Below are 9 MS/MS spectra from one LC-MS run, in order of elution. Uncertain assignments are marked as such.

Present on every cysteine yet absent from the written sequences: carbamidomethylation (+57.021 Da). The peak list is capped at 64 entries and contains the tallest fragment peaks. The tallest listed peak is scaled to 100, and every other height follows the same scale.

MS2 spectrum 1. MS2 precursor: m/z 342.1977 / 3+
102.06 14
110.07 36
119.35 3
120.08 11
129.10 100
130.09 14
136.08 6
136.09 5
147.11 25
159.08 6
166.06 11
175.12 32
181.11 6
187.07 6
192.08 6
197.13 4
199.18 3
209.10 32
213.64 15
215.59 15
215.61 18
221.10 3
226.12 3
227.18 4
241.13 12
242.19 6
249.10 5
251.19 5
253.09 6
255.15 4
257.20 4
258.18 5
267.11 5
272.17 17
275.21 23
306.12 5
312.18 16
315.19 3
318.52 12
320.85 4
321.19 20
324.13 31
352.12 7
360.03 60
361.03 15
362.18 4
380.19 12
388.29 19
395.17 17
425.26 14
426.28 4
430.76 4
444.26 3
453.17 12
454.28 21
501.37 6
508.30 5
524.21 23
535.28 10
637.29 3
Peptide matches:
#1 AHDAELLKK - weak
#2 AHDAELIKK - weak
These differ only by I and L, which have the same mass.
Assigned peaks (top candidate): 102.06 is immonium E, 110.07 is immonium H, 129.10 is y1-H2O, 130.09 is y1-NH3, 147.11 is y1, 181.11 is a2, 209.10 is b2, 251.19 is y4²⁺, 257.20 is y2-H2O, 258.18 is y2-NH3, 275.21 is y2, 306.12 is b3-H2O, 318.52 is y8³⁺, 324.13 is b3, 388.29 is y3, 395.17 is b4, 453.17 is int(HDAE), 501.37 is y4, 524.21 is b5, 637.29 is b6

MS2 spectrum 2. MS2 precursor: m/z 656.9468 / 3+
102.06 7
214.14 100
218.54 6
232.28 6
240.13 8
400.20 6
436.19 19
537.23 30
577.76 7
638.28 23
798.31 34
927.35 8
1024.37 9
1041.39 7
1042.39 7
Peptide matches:
#1 QKDLAEENNECTTCEK - strong
Modified residues: only the fixed ones | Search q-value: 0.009
Assigned peaks: 102.06 is immonium E, 240.13 is b2-NH3, 436.19 is y3, 537.23 is y4, 638.28 is y5, 798.31 is y6, 927.35 is y7, 1024.37 is y8-NH3, 1041.39 is y8, 1042.39 is y8 13C

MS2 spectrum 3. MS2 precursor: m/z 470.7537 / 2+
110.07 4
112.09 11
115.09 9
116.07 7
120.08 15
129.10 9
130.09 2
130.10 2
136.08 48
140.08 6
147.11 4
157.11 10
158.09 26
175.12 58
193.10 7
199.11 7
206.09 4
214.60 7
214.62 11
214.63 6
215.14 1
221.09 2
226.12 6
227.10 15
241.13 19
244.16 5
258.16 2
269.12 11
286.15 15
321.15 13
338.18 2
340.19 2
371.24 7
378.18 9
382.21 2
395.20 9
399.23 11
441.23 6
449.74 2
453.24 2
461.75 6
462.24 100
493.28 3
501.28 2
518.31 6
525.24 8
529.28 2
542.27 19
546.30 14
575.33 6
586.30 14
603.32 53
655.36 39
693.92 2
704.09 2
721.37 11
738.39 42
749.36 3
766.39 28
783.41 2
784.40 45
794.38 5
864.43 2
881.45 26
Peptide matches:
#1 REIFGYR - very strong
Modified residues: none | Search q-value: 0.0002
Assigned peaks: 112.09 is immonium R-NH3, 120.08 is immonium F, 136.08 is immonium Y, 157.11 is y1-H2O, 158.09 is y1-NH3, 175.12 is y1, 193.10 is int(GY-CO), 221.09 is int(GY), 258.16 is a2, 269.12 is b2-NH3, 286.15 is b2, 321.15 is y2-NH3, 338.18 is y2, 371.24 is a3, 378.18 is y3-NH3, 382.21 is b3-NH3, 395.20 is y3, 399.23 is b3, 461.75 is prec-H2O²⁺, 462.24 is prec-NH3²⁺, 518.31 is a4, 525.24 is y4-NH3, 529.28 is b4-NH3, 542.27 is y4, 546.30 is b4, 575.33 is a5, 586.30 is b5-NH3, 603.32 is b5, 655.36 is y5, 738.39 is a6, 749.36 is b6-NH3, 766.39 is b6, 784.40 is y6

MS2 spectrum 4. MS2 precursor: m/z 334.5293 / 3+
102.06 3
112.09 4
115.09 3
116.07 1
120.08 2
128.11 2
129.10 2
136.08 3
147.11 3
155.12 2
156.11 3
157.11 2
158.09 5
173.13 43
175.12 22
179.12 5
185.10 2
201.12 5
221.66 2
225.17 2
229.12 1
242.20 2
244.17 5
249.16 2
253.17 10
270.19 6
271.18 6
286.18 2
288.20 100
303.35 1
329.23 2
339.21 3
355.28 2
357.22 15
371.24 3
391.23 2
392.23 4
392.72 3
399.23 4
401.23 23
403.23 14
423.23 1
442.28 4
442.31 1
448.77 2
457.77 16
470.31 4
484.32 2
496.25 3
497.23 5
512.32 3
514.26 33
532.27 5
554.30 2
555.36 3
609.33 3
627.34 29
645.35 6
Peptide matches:
#1 SLRLEDLR - very strong
Modified residues: none | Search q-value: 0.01
Assigned peaks: 102.06 is immonium E, 112.09 is immonium R-NH3, 157.11 is y1-H2O, 158.09 is y1-NH3, 173.13 is a2, 175.12 is y1, 179.12 is b3²⁺, 201.12 is b2, 229.12 is int(DL), 270.19 is y2-H2O, 271.18 is y2-NH3, 288.20 is y2, 329.23 is a3, 339.21 is b3-H2O, 357.22 is b3, 392.23 is y6-H2O²⁺, 392.72 is y6-NH3²⁺, 399.23 is int(RLE), 401.23 is y6²⁺, 403.23 is y3, 442.31 is a4, 448.77 is y7-H2O²⁺, 457.77 is y7²⁺, 470.31 is b4, 512.32 is int(LRLE), 514.26 is y4-H2O, 532.27 is y4, 627.34 is y5-H2O, 645.35 is y5

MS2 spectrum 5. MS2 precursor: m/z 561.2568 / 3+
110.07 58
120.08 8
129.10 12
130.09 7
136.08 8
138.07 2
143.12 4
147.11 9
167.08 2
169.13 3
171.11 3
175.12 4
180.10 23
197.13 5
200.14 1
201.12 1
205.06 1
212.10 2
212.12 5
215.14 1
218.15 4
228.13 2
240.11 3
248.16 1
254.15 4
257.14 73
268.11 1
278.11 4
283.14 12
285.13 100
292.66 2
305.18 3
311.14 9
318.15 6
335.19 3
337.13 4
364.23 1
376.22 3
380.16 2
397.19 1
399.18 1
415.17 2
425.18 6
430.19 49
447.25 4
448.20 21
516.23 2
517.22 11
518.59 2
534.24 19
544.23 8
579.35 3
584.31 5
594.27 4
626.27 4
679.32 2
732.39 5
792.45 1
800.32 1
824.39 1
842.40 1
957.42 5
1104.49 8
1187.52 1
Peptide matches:
#1 IM[+15.9949]GLM[+15.9949]FDEEHAASAK - very strong
Modified residues: oxidation on M2 and oxidation on M5 | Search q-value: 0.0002
Assigned peaks: 110.07 is immonium H, 120.08 is immonium F, 129.10 is y1-H2O, 130.09 is y1-NH3, 147.11 is y1, 180.10 is y4-NH3²⁺, 197.13 is b2-CH4SO, 200.14 is y2-H2O, 201.12 is y2-NH3, 218.15 is y2, 254.15 is b3-CH4SO, 292.66 is y6²⁺, 305.18 is y3, 318.15 is b3, 376.22 is y4, 447.25 is y5, 584.31 is y6, 594.27 is y11-CH4SO²⁺, 626.27 is y11²⁺, 824.39 is y8-H2O, 842.40 is y8, 957.42 is y9, 1104.49 is y10, 1187.52 is y11-CH4SO

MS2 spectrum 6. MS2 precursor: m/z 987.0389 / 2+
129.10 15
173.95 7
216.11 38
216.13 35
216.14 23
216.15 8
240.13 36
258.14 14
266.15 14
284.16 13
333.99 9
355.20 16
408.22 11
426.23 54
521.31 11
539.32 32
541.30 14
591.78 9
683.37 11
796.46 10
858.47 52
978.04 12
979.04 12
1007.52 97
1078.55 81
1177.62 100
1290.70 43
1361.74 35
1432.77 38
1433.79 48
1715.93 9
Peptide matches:
#1 EKPSVAAIVAPTSGNKFEK - strong
Modified residues: none | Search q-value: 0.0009
Assigned peaks: 129.10 is y1-H2O, 240.13 is b2-H2O, 258.14 is b2, 266.15 is int(PSV-H2O), 284.16 is int(PSV), 355.20 is b3, 426.23 is int(PSVAA), 539.32 is int(PSVAAI), 541.30 is b5, 683.37 is b7, 796.46 is b8, 858.47 is y17²⁺, 978.04 is prec-H2O²⁺, 1007.52 is y9, 1078.55 is y10, 1177.62 is y11, 1290.70 is y12, 1361.74 is y13, 1432.77 is y14, 1433.79 is y14 13C, 1715.93 is y17

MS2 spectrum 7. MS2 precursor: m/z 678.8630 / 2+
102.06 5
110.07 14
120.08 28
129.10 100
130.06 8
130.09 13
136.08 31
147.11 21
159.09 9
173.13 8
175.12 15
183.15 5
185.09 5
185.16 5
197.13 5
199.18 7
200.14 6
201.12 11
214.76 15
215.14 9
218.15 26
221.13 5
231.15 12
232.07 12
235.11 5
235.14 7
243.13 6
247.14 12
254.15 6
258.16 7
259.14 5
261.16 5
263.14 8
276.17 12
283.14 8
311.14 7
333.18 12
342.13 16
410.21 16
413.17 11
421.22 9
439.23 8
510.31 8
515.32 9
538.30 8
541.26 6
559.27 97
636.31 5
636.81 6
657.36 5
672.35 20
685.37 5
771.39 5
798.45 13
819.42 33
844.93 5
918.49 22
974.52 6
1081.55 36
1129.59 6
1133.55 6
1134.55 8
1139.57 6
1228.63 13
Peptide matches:
#1 KFYVFLPEDAK - very strong
Modified residues: none | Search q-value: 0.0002
Assigned peaks: 102.06 is immonium E, 120.08 is immonium F, 129.10 is y1-H2O, 130.09 is y1-NH3, 136.08 is immonium Y, 147.11 is y1, 200.14 is y2-H2O, 201.12 is y2-NH3, 218.15 is y2, 235.14 is int(YV-CO), 247.14 is int(VF), 258.16 is b2-H2O, 259.14 is b2-NH3, 261.16 is int(FL), 263.14 is int(YV), 276.17 is b2, 283.14 is int(FY-CO), 311.14 is int(FY), 333.18 is y3, 342.13 is int(PED), 410.21 is int(FYV), 413.17 is int(PEDA), 421.22 is b3-H2O, 439.23 is b3, 510.31 is a4, 538.30 is b4, 541.26 is y5-H2O, 559.27 is y5, 672.35 is y6, 685.37 is b5, 798.45 is b6, 819.42 is y7, 918.49 is y8, 1081.55 is y9, 1139.57 is b9, 1228.63 is y10

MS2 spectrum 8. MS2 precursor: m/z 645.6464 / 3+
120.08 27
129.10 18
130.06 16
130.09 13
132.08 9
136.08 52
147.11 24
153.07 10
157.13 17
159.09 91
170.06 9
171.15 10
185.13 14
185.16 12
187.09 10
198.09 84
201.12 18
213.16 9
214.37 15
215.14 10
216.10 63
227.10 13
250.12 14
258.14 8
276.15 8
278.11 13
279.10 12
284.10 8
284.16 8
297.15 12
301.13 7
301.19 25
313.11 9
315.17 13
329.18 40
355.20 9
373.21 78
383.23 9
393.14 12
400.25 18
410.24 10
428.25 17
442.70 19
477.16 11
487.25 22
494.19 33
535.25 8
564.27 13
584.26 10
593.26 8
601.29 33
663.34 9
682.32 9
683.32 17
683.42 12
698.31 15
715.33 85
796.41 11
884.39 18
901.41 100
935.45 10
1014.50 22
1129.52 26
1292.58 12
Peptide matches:
#1 GSALVTNYDIWNNNPEK - very strong
Modified residues: none | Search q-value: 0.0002
Assigned peaks: 129.10 is y1-H2O, 130.09 is y1-NH3, 136.08 is immonium Y, 147.11 is y1, 157.13 is int(AL-CO), 159.09 is immonium W, 185.13 is int(AL), 185.16 is int(LV-CO), 198.09 is b3-H2O, 201.12 is int(VT), 213.16 is int(LV), 216.10 is b3, 227.10 is int(PE), 250.12 is int(NY-CO), 258.14 is y2-H2O, 276.15 is y2, 278.11 is int(NY), 279.10 is int(YD), 297.15 is int(VTN-H2O), 301.13 is int(WN), 301.19 is a4, 315.17 is int(VTN), 329.18 is b4, 355.20 is y3-H2O, 373.21 is y3, 393.14 is int(NYD), 400.25 is a5, 410.24 is b5-H2O, 428.25 is b5, 442.70 is y7-NH3²⁺, 487.25 is y4, 494.19 is int(TNYD), 584.26 is y5-NH3, 601.29 is y5, 698.31 is y6-NH3, 715.33 is y6, 884.39 is y7-NH3, 901.41 is y7, 1014.50 is y8, 1129.52 is y9, 1292.58 is y10

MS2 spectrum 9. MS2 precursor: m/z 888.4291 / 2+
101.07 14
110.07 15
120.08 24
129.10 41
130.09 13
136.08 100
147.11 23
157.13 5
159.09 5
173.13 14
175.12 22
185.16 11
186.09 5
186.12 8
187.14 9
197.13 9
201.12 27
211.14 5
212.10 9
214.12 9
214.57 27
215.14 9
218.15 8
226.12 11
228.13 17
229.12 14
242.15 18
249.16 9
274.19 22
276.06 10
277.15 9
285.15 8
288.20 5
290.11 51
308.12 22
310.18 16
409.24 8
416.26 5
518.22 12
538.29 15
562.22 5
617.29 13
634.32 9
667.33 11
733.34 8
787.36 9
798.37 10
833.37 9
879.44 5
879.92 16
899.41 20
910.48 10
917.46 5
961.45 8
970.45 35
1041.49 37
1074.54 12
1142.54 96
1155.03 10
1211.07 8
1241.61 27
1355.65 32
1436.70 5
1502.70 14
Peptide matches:
#1 GSYLNVTAATMEEVYK - very strong
Modified residues: none | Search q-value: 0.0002
Assigned peaks: 129.10 is y1-H2O, 130.09 is y1-NH3, 136.08 is immonium Y, 147.11 is y1, 173.13 is int(VT-CO), 186.12 is int(NV-CO), 201.12 is int(VT), 214.12 is int(NV), 228.13 is int(LN), 229.12 is int(EV), 249.16 is int(YL-CO), 277.15 is int(YL), 290.11 is b3-H2O, 308.12 is b3, 310.18 is y2, 409.24 is y3, 518.22 is b5-NH3, 538.29 is y4, 617.29 is b6-NH3, 634.32 is b6, 667.33 is y5, 798.37 is y6, 879.92 is prec-NH3²⁺, 899.41 is y7, 961.45 is b10-NH3, 970.45 is y8, 1041.49 is y9, 1142.54 is y10, 1241.61 is y11, 1355.65 is y12

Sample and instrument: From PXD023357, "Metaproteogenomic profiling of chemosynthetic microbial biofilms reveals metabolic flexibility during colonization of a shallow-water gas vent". Protein digestion was performed with trypsin.